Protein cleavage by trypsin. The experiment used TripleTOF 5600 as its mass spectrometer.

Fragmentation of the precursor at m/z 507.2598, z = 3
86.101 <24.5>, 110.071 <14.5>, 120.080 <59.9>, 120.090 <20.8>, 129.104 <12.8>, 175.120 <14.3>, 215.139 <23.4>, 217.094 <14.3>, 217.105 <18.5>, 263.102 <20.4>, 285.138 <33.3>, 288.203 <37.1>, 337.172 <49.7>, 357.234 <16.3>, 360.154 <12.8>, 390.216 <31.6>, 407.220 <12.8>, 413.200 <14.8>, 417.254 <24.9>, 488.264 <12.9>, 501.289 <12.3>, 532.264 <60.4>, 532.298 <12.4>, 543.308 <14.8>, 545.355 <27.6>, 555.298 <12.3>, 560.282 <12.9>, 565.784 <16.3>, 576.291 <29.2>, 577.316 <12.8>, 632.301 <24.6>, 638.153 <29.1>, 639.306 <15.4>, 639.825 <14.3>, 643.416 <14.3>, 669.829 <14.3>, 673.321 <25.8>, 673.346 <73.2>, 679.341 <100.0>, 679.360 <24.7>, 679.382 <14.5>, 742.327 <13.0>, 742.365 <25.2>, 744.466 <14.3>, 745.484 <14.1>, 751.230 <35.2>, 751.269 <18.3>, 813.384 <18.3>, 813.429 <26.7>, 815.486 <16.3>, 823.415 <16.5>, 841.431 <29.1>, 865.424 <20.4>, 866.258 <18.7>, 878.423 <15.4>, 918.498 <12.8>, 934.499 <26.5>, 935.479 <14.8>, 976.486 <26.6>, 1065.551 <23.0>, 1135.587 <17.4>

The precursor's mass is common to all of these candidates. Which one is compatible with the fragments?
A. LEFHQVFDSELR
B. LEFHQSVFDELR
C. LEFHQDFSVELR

LEFHQSVFDELR, labeled B. The matched b and y ions number 6 for A, 10 for B and 6 for C.

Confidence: confident
What each peak is: {"110.07": "imm H", "120.08": "imm F", "175.12": "y1", "215.14": "a2", "288.20": "y2", "417.25": "y3", "532.26": "y4", "565.78": "y9++", "639.31": "y10++", "673.32": "b11++", "679.34": "y5", "742.37": "b6", "813.43": "a7", "823.42": "b7-H2O", "841.43": "b7", "976.49": "y8-NH3"}